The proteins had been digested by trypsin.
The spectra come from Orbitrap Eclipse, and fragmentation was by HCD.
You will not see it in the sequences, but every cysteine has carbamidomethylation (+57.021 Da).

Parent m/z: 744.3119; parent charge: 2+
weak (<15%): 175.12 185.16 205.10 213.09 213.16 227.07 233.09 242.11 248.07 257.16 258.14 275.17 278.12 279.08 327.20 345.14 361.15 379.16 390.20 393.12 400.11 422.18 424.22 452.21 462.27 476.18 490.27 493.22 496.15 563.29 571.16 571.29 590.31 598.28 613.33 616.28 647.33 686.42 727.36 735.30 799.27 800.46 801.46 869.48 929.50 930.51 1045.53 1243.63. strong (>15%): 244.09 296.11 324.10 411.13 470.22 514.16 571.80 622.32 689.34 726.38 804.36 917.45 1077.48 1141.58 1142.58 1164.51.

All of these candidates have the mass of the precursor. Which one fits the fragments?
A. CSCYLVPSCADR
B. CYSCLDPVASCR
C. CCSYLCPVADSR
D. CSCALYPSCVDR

Candidate B: CYSCLDPVASCR. Matched fragment ions of the b and y series: 5 for A, 12 for B, 4 for C and 2 for D.

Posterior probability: 90%
Peak labels: 175.12 is y1+; 213.09 is int. DP; 248.07 is int. SC; 258.14 is int. VAS; 296.11 is a2+; 324.10 is b2+; 361.15 is int. SCL; 393.12 is b3-H2O+; 411.13 is b3+; 422.18 is y3+; 476.18 is int. SCLD; 493.22 is y4+; 571.16 is b4+; 689.34 is y6+; 735.30 is precursor-H2O++; 799.27 is b6+; 804.36 is y7+; 917.45 is y8+; 1077.48 is y9+; 1164.51 is y10+
Likely interfering peptide: DQTPDENAEVIVR (2+, m/z 743.36): 244.09 is b2+; 345.14 is b3+; 686.42 is y6+; 800.46 is y7+; 929.50 is y8+; 1141.58 is y10+